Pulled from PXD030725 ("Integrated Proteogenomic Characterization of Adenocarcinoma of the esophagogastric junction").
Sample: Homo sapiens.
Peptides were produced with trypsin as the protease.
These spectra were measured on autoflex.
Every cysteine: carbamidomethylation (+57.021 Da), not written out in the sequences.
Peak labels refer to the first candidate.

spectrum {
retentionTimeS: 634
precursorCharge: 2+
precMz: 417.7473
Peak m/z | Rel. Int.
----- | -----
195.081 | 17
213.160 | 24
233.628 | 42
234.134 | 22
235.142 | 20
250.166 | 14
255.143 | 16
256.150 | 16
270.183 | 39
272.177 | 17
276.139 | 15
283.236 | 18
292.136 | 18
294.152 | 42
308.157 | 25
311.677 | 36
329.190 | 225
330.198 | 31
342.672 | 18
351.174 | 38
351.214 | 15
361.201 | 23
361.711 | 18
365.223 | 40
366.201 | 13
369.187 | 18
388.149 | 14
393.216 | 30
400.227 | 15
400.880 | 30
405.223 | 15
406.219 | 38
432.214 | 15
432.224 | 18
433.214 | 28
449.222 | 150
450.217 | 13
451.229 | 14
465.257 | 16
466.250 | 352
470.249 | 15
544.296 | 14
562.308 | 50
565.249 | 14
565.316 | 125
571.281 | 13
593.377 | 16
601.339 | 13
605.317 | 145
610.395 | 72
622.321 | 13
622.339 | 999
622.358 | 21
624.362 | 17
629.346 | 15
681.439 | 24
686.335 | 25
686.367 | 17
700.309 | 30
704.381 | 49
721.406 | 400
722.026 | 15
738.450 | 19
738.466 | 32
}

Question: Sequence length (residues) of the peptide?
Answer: 8 residues.

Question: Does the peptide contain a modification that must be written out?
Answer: None.

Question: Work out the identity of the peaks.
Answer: 213.160 (b2+) | 233.628 (y4++) | 255.143 (y2-NH3+) | 270.183 (b3+) | 272.177 (y2+) | 311.677 (y6++) | 329.190 (y3+) | 351.174 (internal GVHG) | 449.222 (y4-NH3+) | 466.250 (y4+) | 565.316 (y5+) | 605.317 (y6-NH3+) | 622.339 (y6+) | 704.381 (y7-NH3+) | 721.406 (y7+)

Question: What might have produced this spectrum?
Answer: {"LVGVHGPR": 0.99}